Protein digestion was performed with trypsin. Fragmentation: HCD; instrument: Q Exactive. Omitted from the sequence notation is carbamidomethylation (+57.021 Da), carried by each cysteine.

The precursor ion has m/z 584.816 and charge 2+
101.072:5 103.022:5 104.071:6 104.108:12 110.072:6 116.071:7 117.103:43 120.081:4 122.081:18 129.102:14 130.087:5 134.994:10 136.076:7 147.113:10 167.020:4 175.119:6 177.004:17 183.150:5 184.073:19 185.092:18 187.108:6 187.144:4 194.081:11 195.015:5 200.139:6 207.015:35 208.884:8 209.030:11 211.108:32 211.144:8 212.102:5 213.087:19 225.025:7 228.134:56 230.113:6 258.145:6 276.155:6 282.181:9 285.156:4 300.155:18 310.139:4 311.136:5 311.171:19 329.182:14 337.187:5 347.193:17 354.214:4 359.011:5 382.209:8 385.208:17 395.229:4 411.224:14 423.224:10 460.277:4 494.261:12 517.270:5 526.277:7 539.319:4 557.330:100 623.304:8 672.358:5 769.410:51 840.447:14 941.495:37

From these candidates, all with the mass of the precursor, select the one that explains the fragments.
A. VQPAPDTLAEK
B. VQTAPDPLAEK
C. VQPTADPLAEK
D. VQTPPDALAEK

B, i.e. VQTAPDPLAEK. Matched b and y fragment ions: 6 for A, 12 for B, 8 for C and 8 for D.

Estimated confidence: secure
Ion assignments: 147.113 y1 | 276.155 y2 | 347.193 y3 | 460.277 y4 | 557.330 y5 | 672.358 y6 | 769.410 y7 | 385.208 y7²⁺ | 840.447 y8 | 941.495 y9 | 228.134 b2 | 329.182 b3 | 129.102 y1-H2O | 130.087 y1-NH3 | 258.145 y2-H2O | 539.319 y5-H2O | 526.277 y10-H2O²⁺ | 211.108 b2-NH3 | 311.171 b3-H2O | 382.209 b4-H2O | 200.139 a2 | 183.150 internal PL-CO | 185.092 internal PD-CO | 211.144 internal PL | 212.102 internal QT-H2O | 213.087 internal PD | 230.113 internal QT | 282.181 internal PLA | 310.139 internal PDP | 411.224 internal PLAE | 423.224 internal PDPL | 494.261 internal PDPLA | 623.304 internal PDPLAE | 101.072 Imm-Q